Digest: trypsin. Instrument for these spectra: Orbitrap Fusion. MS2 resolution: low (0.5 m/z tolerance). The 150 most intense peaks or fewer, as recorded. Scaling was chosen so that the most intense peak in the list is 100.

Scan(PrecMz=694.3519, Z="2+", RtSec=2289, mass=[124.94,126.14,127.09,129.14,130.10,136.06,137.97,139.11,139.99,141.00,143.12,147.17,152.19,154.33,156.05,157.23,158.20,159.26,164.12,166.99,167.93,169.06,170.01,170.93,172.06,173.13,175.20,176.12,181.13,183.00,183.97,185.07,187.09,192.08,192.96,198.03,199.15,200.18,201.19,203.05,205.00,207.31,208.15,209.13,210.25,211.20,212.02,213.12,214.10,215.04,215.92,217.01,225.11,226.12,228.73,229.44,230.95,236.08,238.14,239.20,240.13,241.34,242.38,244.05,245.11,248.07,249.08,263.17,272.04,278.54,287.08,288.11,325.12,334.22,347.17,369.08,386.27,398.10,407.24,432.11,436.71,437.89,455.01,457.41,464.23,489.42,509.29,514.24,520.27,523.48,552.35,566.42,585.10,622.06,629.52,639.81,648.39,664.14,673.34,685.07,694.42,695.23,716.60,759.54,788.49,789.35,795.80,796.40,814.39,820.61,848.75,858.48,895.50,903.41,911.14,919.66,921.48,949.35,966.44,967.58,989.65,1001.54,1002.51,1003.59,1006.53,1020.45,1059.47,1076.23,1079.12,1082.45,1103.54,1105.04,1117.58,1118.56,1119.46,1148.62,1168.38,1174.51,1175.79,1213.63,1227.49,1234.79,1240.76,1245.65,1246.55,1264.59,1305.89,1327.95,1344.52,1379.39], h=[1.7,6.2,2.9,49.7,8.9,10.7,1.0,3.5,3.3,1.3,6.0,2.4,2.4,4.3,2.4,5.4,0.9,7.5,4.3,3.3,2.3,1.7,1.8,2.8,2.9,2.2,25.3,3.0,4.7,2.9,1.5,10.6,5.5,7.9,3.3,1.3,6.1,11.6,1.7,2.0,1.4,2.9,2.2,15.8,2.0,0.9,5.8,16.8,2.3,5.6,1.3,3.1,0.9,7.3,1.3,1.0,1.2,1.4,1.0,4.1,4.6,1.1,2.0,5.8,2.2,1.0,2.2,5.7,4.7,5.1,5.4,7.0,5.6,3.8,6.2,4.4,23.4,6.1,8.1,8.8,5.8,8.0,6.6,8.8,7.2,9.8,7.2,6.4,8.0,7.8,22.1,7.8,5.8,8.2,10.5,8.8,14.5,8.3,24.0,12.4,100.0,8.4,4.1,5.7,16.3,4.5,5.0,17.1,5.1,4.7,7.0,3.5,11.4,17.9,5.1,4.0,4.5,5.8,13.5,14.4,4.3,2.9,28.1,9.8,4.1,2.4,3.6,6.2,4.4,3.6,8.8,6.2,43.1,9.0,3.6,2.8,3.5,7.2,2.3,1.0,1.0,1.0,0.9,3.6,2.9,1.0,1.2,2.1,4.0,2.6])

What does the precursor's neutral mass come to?
1386.689 Da; that is (m/z − 1.00728) times 2.

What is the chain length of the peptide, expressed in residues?
Number of residues: 12.

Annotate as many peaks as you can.
b2 (143.12), y1-H2O (157.23), Imm-W (159.26), y1 (175.20), b4 (386.27), a5 (457.41), y3 (489.42), y5 (673.34), y6 (788.49), y6 isotope (789.35), y7 (903.41), y8 (1002.51), y8 isotope (1003.59), y9 (1117.58), y9 isotope (1118.56), b11 (1213.63), y10 (1245.65), y10 isotope (1246.55)

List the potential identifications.
AAKDVDDALWQR
Probability: 99%
Other candidates: none found